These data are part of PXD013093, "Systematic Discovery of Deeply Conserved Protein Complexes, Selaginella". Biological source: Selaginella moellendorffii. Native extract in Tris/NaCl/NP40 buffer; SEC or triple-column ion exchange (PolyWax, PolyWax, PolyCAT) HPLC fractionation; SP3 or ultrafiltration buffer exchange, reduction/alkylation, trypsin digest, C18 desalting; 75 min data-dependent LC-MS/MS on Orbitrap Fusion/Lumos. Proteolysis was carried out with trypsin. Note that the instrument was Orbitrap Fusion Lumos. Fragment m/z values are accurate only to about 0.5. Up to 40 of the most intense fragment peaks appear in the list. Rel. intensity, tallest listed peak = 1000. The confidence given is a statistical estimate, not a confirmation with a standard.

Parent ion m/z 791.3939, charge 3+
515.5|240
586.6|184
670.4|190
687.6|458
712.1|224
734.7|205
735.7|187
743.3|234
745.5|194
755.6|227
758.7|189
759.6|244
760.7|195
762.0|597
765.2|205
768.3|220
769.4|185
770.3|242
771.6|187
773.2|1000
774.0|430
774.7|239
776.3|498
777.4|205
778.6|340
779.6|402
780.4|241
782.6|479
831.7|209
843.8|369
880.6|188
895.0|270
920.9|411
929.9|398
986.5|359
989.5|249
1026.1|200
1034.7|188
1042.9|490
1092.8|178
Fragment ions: 1042.9 (b19++) | 687.6 (y6) | 779.6 (y13++) | 843.8 (b15++) | 989.5 (y17++) | 515.5 (y4) | 670.4 (y6-NH3) | 758.7 (y7) | 586.6 (y5)
Match: AEGHYAVSNYFFDLATALLNR
ID confidence: fairly high, 90%
Next best: none
Elemental formula: C109H158N28O32
Bonds covered: 7 of 20
Observed mass: 2371.160 Da
Stretches of unproven order: A1-H4, Y5-S8, N9-L14, N20-R21